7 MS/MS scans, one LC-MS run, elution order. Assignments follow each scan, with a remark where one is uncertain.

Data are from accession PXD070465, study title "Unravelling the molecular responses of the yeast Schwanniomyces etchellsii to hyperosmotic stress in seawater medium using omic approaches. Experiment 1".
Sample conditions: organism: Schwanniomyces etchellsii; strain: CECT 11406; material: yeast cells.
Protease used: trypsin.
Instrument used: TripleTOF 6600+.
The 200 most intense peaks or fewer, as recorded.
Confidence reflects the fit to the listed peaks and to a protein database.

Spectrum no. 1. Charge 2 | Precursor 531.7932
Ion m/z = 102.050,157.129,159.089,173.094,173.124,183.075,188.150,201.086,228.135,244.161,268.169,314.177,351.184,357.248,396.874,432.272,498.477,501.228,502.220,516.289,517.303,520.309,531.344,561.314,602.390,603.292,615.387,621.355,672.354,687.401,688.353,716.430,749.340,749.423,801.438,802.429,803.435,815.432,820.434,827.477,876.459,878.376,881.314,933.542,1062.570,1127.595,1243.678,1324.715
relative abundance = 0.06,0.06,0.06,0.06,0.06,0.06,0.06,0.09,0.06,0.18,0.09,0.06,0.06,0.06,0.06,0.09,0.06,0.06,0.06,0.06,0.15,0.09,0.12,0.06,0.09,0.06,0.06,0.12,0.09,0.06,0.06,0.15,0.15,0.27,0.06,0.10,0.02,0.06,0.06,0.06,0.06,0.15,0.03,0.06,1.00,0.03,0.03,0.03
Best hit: EALQTYLPK (confidence 0.98)
Mods: none; Chemical formula: C49H79N11O15; Matched intensity: 21%; Bond coverage: 7 of 8
Peak labels:
a2 173.094
b2-H2O 183.075
b2 201.086
y2 244.161
y3 357.248
y4 520.309
y5 621.355
y6 749.423
y8 933.542

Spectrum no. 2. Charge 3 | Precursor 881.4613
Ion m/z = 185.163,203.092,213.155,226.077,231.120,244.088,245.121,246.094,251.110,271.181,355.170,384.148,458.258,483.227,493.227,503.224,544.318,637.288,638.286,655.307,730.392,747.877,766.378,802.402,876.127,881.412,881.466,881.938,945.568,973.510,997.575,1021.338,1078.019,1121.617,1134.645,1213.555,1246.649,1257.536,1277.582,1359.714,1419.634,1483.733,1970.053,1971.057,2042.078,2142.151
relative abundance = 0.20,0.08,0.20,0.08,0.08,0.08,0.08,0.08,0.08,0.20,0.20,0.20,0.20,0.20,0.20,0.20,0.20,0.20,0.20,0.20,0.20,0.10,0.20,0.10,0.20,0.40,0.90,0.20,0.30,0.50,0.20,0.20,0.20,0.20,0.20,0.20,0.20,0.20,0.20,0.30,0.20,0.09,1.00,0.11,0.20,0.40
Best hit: ENGTVTAPNASKLNDGGAAVILVSESK (confidence 0.60)
Peak labels:
b2 244.088
b4-H2O 384.148
b5-H2O 483.227
b7-H2O 655.307
b15-H2O²⁺ 747.877
prec³⁺ 881.466
y9 945.568
y14 1359.714
y20 1970.053
y20 13C 1971.057
y22 2142.151

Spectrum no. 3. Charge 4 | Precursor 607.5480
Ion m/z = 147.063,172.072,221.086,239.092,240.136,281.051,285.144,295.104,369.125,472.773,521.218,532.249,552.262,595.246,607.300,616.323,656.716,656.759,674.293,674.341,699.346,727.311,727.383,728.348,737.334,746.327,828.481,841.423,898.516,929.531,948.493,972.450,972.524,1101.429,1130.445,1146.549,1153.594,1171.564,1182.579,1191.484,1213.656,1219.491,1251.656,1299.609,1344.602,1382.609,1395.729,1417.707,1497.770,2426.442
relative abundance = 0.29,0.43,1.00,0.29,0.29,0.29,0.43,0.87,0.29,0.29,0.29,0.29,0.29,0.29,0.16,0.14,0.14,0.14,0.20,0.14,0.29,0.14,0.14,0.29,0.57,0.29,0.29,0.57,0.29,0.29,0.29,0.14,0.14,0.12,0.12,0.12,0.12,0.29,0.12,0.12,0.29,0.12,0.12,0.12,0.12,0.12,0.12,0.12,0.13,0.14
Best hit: YGVREHGMGAIMNGIAAFGANYK (confidence 0.60)
Peak labels:
y6 699.346
b14-H2O²⁺ 728.348
b14²⁺ 737.334
y8 841.423
b11 1171.564
y15 1497.770

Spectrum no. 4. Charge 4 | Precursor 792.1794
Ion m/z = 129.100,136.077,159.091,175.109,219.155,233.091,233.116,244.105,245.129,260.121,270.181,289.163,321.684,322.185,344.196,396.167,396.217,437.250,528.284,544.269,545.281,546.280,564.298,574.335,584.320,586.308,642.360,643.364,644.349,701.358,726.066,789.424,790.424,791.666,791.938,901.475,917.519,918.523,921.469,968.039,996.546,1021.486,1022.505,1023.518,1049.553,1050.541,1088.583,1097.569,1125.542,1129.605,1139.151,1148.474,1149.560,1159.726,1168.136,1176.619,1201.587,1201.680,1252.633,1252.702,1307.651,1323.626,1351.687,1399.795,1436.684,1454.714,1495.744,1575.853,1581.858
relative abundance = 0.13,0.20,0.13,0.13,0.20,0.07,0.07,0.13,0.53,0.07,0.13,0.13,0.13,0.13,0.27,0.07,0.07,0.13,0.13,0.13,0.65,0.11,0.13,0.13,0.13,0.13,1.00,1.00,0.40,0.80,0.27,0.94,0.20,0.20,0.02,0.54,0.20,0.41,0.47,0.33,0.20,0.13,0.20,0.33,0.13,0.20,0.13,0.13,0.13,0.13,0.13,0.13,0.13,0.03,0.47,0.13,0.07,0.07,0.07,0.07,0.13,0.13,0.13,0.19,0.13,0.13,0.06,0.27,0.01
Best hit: FVPKGEGYSLYLRPTLIGTTASLGVSAPDR (confidence 0.60)
Peak labels:
immonium Y 136.077
internal LGV 270.181
b3 344.196
y11-H2O²⁺ 528.284
y19³⁺ 642.360
y7 701.358
y9 901.475
b17²⁺ 968.039
b18²⁺ 996.546
b20-H2O²⁺ 1088.583
b22-NH3²⁺ 1168.136
b22²⁺ 1176.619
b24-H2O²⁺ 1252.702

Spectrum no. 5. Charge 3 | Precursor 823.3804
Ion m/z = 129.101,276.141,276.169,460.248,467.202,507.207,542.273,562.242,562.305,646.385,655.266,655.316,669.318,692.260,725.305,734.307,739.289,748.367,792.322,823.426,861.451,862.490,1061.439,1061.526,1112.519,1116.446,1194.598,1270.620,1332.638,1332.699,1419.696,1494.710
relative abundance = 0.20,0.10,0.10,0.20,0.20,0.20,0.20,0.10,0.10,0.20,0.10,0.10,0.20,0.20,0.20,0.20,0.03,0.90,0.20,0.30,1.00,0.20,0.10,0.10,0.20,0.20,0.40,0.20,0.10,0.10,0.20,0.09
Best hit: FKNSYEYEC[Carbamidomethyl]SWLLGENIGMK (confidence 0.90)
Mods: carbamidomethylation on C9; Chemical formula: C111H162N26O34S2; Matched intensity: 35%; Bond coverage: 5 of 19
Peak labels:
y1-H2O 129.101
b2 276.169
y5 562.305
b11-NH3²⁺ 739.289
y7 748.367
y8 861.451
b8 1061.439

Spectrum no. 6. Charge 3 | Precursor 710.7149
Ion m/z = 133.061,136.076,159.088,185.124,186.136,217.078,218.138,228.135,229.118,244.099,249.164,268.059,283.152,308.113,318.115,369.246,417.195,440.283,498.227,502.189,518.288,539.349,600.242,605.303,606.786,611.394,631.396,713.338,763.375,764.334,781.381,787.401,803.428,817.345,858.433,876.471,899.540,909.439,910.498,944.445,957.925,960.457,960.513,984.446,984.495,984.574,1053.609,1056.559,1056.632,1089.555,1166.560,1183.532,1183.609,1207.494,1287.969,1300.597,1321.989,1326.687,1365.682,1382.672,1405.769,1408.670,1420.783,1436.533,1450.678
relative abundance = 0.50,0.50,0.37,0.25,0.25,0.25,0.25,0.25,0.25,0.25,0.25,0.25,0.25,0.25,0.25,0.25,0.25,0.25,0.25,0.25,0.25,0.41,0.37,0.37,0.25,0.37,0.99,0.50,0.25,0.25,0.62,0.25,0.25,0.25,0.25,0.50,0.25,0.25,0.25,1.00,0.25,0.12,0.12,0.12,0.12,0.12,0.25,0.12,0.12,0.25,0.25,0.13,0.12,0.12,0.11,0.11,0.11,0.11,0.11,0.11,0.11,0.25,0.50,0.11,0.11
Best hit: AIALAVAIGSGYVYQTTFER (confidence 0.80)
Peak labels:
immonium Y 136.076
b2 185.124
b4 369.246
b5 440.283
b6 539.349
y6-H2O 763.375
y6 781.381
y7 944.445

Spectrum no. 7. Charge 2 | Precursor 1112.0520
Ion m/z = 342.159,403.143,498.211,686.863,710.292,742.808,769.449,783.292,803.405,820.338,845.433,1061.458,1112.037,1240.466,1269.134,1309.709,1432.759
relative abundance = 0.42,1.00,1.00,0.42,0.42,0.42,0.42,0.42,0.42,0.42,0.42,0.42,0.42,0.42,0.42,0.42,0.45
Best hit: DGTEIPDWFSYPEVVSILR (confidence 0.30)
Peak labels:
b4 403.143
b5-H2O 498.211
b7-H2O 710.292
y14-H2O²⁺ 845.433
b9 1061.458
y11 1309.709